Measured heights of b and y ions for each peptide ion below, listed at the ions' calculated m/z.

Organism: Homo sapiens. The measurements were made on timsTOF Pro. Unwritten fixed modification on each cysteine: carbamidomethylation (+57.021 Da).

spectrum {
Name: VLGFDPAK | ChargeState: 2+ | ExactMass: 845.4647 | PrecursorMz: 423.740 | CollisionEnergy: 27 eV
Peak, Peak m/z, int, ion
1, 218.150, 19, y2
2, 270.181, 26, b3
3, 315.203, 83, y3
4, 430.230, 28, y4
5, 577.298, 38, y5
6, 634.320, 100, y6
7, 747.404, 25, y7
}

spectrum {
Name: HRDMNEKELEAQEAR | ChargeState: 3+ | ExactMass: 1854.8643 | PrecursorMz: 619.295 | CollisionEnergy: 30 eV
Peak, Peak m/z, int, ion
1, 375.199, 59, y3
2, 392.164, 100, b6 2+
3, 456.211, 79, b7 2+
4, 503.257, 93, y4
5, 520.733, 44, b8 2+
6, 540.235, 84, b4
7, 574.294, 70, y5
8, 577.275, 79, b9 2+
9, 654.278, 56, b5
10, 703.337, 50, y6
11, 724.346, 75, y12 2+
12, 741.344, 67, b12 2+
13, 783.320, 34, b6
14, 816.421, 27, y7
15, 911.415, 37, b7
16, 945.464, 21, y8
17, 1073.559, 86, y9
}

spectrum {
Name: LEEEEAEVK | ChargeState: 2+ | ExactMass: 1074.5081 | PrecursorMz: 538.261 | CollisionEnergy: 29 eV
Peak, Peak m/z, int, ion
1, 243.134, 58, b2
2, 372.177, 46, b3
3, 446.261, 71, y4
4, 575.304, 79, y5
5, 704.346, 100, y6
6, 833.389, 92, y7
7, 962.431, 48, y8
}

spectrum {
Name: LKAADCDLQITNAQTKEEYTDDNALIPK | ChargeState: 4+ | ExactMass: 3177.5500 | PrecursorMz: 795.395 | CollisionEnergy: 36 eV
Peak, Peak m/z, int, ion
1, 244.166, 34, y2
2, 313.223, 25, b3
3, 357.250, 37, y3
4, 384.261, 29, b4
5, 387.676, 36, b7 2+
6, 444.218, 31, b8 2+
7, 499.287, 37, b5
8, 508.247, 23, b9 2+
9, 541.371, 32, y5
10, 564.790, 50, b10 2+
11, 615.313, 75, b11 2+
12, 655.414, 28, y6
13, 659.318, 73, b6
14, 672.335, 22, b12 2+
15, 707.853, 39, b13 2+
16, 768.383, 30, y13 2+
17, 770.441, 47, y7
18, 774.345, 100, b7
19, 818.907, 52, y14 2+
20, 822.406, 11, b15 2+
21, 882.936, 41, y15 2+
22, 885.468, 22, y8
23, 886.454, 24, b16 2+
24, 887.429, 33, b8
25, 918.455, 43, y16 2+
26, 975.476, 48, y17 2+
27, 986.515, 31, y9
28, 1015.488, 13, b9
29, 1015.497, 14, b18 2+
30, 1026.000, 51, y18 2+
31, 1082.542, 57, y19 2+
32, 1147.552, 12, b20 2+
33, 1205.066, 37, b21 2+
34, 1414.699, 22, b13
}